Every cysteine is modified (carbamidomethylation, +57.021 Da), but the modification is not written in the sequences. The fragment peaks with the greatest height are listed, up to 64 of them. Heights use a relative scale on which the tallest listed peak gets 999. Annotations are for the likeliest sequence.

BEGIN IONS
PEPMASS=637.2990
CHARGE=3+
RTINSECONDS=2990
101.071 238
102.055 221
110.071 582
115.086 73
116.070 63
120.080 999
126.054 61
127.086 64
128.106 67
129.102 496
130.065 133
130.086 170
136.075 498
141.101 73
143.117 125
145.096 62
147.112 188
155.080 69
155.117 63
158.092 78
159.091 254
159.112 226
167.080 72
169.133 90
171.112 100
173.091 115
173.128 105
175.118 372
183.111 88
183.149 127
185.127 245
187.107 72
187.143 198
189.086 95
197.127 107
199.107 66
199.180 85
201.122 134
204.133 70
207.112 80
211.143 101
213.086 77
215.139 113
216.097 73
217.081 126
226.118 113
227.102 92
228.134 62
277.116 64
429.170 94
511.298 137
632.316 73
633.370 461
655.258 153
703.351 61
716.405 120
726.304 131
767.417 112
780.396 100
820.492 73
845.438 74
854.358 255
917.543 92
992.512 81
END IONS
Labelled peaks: 175.118 y1 +R; 633.370 y5; 780.396 y6 +M[Oxidation]; 429.170 b3 +[Acetyl]-DRD; 655.258 b5 +PE; 726.304 b6 +A; 854.358 b7 +Q; 158.092 y1-NH3; 716.405 y6-CH4SO; 992.512 y8-CH4SO; 101.071 immonium Q; 102.055 immonium E; 120.080 immonium F; 136.075 immonium Y
Proposed peptides:
1) [Acetyl]-DRDPEAQFEM[Oxidation]PYVVR	75%
Precursor neutral mass: 1908.875 Da

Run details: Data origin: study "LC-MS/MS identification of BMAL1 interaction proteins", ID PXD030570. Biological source: Homo sapiens. The digesting enzyme was trypsin. Spectra were acquired by HCD fragmentation; the instrument was Q Exactive.